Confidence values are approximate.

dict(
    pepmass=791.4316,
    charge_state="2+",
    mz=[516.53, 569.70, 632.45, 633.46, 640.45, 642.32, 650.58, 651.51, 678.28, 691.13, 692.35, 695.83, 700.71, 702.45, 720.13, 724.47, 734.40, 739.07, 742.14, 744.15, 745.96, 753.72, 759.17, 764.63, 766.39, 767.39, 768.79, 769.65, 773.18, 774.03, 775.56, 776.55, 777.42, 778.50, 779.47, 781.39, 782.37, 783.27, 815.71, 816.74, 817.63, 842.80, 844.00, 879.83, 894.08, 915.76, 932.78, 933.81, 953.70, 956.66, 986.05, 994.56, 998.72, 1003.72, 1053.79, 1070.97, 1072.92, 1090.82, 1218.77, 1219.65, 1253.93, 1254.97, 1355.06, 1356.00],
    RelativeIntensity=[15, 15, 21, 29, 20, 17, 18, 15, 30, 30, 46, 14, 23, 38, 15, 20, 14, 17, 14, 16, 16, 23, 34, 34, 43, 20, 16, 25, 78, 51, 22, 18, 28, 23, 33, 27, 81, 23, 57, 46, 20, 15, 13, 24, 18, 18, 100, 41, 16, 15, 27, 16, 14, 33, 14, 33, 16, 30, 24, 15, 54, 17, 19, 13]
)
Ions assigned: y(8) 932.78 | y(9) +A 1003.72 | y(10) +S 1090.82 | y(11) +Y 1253.93 | y(12) +T 1355.06 | y(12)²⁺ 678.28 | b(6) 650.58 | b(6)-H2O 632.45 | b(6)-NH3 633.46 | precursor-H2O²⁺ 782.37 | y(8) 13C 933.81 | y(11) 13C 1254.97 | y(12) 13C 1356.00
Peptide: NLTYSAPLYADIIK
P(correct): 0.90
Modified residues: none
Elemental formula: C74H116N16O22
Mass error: +2.3 ppm
Matched intensity: 28%
Cleavages seen: 5 of 13
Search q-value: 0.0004
Neutral mass: 1580.849 Da
Residues whose order the peaks leave open: N1-L2, P7-K14

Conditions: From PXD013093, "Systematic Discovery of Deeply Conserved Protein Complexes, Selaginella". Species: Selaginella moellendorffii. Conditions of this sample: run type: fraction series; material: green tissue; extract: native protein extract, size exclusion chromatography; fraction: SEC fraction 03. Proteins were cut into peptides with trypsin. Which instrument? Orbitrap Fusion Lumos. Fragment tolerance: 0.5 m/z.